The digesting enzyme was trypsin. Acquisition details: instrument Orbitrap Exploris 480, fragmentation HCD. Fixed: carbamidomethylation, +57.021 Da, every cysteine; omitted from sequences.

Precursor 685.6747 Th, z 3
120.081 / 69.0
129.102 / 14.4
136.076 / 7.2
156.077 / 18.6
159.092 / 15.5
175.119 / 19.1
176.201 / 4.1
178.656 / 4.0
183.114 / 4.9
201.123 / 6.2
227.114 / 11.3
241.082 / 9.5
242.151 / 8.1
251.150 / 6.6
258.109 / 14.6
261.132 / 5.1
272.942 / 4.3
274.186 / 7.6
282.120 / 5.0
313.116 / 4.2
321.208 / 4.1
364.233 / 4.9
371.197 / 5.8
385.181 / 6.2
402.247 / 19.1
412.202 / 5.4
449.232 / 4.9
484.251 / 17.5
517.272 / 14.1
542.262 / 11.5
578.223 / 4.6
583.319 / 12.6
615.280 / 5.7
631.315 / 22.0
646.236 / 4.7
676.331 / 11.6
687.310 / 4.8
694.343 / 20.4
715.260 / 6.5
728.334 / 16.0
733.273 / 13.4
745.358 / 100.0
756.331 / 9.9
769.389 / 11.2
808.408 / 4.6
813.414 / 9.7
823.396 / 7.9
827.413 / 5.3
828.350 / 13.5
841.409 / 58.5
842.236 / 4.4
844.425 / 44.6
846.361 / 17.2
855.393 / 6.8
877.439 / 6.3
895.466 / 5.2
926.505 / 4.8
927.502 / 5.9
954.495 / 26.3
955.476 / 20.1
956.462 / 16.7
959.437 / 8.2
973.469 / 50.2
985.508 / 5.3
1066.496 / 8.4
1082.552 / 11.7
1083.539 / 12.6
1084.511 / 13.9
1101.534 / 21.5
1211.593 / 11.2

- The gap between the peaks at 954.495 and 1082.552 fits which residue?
  A difference of 128.057 is observed; it matches glutamine (Q), residue mass 128.059.

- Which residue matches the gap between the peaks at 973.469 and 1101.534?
  The step is 128.065; glutamine (Q) has residue mass 128.059 and matches it.

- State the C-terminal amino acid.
  R (arginine).

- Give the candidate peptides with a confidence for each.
  KVDYSTFLQEVNNDQVR
Probability: 99%

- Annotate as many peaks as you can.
  175.119 is y1 | 274.186 is y2 | 402.247 is y3 | 517.272 is y4 | 631.315 is y5 | 745.358 is y6 | 844.425 is y7 | 973.469 is y8 | 1101.534 is y9 | 694.343 is b6 | 841.409 is b7 | 954.495 is b8 | 1082.552 is b9 | 1211.593 is b10 | 728.334 is y6-NH3 | 1084.511 is y9-NH3 | 542.262 is y9-H2O++ | 676.331 is b6-H2O | 823.396 is b7-H2O | 412.202 is b7-H2O++ | 813.414 is a7 | 242.151 is internal LQ | 258.109 is internal QE | 120.081 is imm. F | 136.076 is imm. Y